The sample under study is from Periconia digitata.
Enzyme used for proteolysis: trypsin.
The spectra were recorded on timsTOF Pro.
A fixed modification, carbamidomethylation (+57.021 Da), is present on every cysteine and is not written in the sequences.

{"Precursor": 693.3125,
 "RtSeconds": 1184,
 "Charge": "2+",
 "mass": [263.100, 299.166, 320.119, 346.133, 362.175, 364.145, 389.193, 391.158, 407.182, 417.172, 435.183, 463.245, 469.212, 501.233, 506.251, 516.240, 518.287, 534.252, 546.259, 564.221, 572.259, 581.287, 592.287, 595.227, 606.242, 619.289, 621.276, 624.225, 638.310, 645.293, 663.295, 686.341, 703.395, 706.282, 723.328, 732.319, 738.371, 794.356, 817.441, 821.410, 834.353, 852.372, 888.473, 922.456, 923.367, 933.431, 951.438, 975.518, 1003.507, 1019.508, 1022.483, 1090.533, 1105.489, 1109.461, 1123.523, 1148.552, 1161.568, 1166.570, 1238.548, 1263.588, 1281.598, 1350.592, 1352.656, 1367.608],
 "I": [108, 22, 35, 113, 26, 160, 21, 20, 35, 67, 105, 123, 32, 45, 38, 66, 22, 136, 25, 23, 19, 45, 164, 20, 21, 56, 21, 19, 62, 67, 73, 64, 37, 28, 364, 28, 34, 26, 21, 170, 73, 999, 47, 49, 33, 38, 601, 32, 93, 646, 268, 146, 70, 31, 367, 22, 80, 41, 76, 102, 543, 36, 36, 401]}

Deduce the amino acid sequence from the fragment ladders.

With m/z 693.3125 and charge 2+, the precursor has a neutral mass of 1384.610 Da.

The y ladder begins at 19.018 (water plus a proton) and is read from the C-terminus:
y(n) 463.245: +444.227 = a gap (residues unknown)
y(n) 592.287: +129.042 = E
y(n) 723.328: +131.041 = M
y(n) 852.372: +129.044 = E
y(n) 951.438: +99.066 = V
y(n) 1022.483: +71.045 = A
y(n) 1123.523: +101.040 = T
y(n) 1238.548: +115.025 = D
From the last y ion up to MH+: 147.07 = F

b ions, from the N-terminus, starting at a proton (1.007):
b2 263.100: +262.093 = tentatively D + F, or M + M, order unknown
b3 364.145: +101.045 = T
b4 435.183: +71.038 = A
b5 534.252: +99.069 = V
b6 663.295: +129.043 = E
b8 923.367: +260.072 = tentatively E + M, order unknown
Last b ion to whole peptide (MH+, less water): 444.24 = a gap (residues unknown)

That gives FDTAVEME(444.227 Da); these steps do not settle the rest.

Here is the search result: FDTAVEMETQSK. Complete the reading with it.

TQSK weighs 444.233, for the gap of 444.227.
Peptide mass: 1384.618 Da (calculated).

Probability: 99%
Explained peaks: 263.10 [b2], 346.13 [b3-18], 364.15 [b3], 417.17 [b4-18], 435.18 [b4], 463.25 [y4], 516.24 [b5-18], 534.25 [b5], 592.29 [y5], 645.29 [b6-18], 663.30 [b6], 723.33 [y6], 834.35 [y7-18], 852.37 [y7], 923.37 [b8], 933.43 [y8-18], 951.44 [y8], 1022.48 [y9], 1123.52 [y10], 1238.55 [y11]